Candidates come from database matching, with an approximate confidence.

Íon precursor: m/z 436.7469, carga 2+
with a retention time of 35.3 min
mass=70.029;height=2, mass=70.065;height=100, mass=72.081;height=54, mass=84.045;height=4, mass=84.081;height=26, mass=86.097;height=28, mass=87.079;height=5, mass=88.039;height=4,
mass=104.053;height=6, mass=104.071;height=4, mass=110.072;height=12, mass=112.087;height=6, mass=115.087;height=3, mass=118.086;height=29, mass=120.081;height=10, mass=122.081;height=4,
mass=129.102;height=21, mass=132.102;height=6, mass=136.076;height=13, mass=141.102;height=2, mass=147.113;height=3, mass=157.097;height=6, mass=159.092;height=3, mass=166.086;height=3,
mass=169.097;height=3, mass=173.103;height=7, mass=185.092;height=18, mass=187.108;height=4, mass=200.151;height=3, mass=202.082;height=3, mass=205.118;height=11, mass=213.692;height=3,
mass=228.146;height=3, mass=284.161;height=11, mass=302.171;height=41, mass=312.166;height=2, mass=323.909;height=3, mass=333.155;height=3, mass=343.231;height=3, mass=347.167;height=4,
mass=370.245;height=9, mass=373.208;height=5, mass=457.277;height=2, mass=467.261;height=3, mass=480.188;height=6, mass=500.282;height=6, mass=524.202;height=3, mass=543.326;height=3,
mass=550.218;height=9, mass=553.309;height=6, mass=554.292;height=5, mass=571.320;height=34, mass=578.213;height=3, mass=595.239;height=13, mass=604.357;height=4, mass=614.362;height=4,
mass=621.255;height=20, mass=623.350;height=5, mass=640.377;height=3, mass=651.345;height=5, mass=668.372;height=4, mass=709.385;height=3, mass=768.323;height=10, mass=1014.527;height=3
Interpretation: NSKGLAPSV, 99%
Calculated mass: 871.4763 Da
Error: +3.3 ppm
Protein match: Denticleless protein homolog (DTL, Q9NZJ0)
Organism: Homo sapiens
Measured neutral mass: 871.479 Da
Order not shown by the fragments: N1-S2, K3-L5
Marked peaks:
y1: 118.086
y2: 205.118
y3: 302.171
y4: 373.208
b2: 202.082
b5: 500.282
b6: 571.320
b7: 668.372
y2-H2O: 187.108
y3-H2O: 284.161
b3-H2O: 312.166
b6-H2O: 553.309
b6-NH3: 554.292
b7-NH3: 651.345
a6: 543.326
a7: 640.377
internal AP-CO: 141.102
internal PS-CO: 157.097
internal AP: 169.097
internal PS: 185.092
internal KGLA: 370.245
immonium P: 70.065
immonium V: 72.081
immonium K-NH3: 84.081
immonium L/I: 86.097

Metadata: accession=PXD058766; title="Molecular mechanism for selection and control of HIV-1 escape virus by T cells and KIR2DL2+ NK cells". Organisms in this study: Homo sapiens and Human immunodeficiency virus 1. Experimental condition: strain: CD4.221-C*12:02; material: B lymphoblastoid cells; treatment: HIV-1 NL4-3 PolV472A infection; genotype: virus Pol V472A mutant; time: 3 days post infection; extract: HLA class I peptides (W6/32 immunoprecipitation); fraction: even fraction pool. No protease was added before measurement. Spectra from Q Exactive HF.